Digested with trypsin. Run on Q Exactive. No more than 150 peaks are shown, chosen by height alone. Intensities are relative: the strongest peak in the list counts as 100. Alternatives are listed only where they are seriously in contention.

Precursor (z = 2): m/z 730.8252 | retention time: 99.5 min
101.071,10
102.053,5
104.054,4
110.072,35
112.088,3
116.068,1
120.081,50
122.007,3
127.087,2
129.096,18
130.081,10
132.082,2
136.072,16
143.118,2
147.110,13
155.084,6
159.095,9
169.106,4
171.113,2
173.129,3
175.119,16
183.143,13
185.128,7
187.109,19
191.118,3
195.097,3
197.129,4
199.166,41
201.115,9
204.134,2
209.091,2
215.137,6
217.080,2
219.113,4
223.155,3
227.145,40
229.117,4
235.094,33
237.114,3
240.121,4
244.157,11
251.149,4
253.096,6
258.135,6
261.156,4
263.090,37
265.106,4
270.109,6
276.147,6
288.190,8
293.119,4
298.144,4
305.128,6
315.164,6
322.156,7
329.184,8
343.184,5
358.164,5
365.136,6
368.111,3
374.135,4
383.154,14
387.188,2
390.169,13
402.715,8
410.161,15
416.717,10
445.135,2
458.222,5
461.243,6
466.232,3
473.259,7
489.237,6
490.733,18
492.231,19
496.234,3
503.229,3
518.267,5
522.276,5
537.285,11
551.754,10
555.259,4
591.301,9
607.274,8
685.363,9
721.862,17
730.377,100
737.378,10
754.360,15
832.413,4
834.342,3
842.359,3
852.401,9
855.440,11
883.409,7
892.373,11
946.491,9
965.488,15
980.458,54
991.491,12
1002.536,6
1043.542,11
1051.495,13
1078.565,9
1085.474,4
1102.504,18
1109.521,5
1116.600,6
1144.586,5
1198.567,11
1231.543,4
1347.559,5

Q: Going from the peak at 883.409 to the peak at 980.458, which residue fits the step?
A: The observed gap, 97.049, agrees with the residue mass of proline (P), 97.053.

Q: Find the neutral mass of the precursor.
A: Neutral mass = 2 × (m/z − 1.00728) = 1459.636 Da.

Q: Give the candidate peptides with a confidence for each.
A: IC[+45.9877]FAPEYVSEEK (confidence 0.99)

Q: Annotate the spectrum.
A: 980.46 = y8, 120.08 = F immonium, 263.09 = b2, 235.09 = a2, 492.23 = y4, 490.73 = y8^2, 754.36 = y6, 410.16 = b3, 390.17 = internal PEY, 1051.50 = y9, 1198.57 = y10, 591.30 = y5, 883.41 = y7, 489.24 = internal PEYV, 1347.56 = y11, 368.11 = internal C[+45.9877]FA, 387.19 = y3-H2O

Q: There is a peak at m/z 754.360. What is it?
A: At m/z 754.360 the ion is y6, which denotes the last 6 residues (YVSEEK), charge 1+.

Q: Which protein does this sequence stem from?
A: Ribosyldihydronicotinamide dehydrogenase [quinone] (NQO2, A0A8V0YD42), residues 189 to 200.

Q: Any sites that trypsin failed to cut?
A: Zero missed sites.

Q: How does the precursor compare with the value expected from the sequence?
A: From the calculated m/z, 730.8254, an error of -0.3 ppm follows.